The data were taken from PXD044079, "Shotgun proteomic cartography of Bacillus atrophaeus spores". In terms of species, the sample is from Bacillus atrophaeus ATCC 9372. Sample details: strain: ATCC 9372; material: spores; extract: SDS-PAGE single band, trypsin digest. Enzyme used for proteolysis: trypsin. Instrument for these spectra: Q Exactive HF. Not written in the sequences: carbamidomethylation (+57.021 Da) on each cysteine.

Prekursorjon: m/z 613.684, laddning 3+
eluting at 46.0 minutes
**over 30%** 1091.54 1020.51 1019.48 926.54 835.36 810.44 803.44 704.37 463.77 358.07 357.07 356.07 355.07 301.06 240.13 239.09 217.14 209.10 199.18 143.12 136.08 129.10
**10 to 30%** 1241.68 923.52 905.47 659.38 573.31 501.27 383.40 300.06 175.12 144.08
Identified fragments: 704.37 y5; 803.44 y6; 1241.68 y10; 810.44 b7; 923.52 b8; 129.10 y1-H2O; 199.18 a2; 136.08 Imm-Y
Rank 1: LIEKNPDIIVEYHKK
Confidence: 0.90
Chemical formula: C85H139N21O24 | Monoisotopic mass: 1838.0302 Da | From protein: Integral inner membrane protein (BATR1942_18570, A0ABM5M392) | Measured neutral mass: 1838.030 Da | Order taken from the database: L1-N5, P6-D7, E11-K15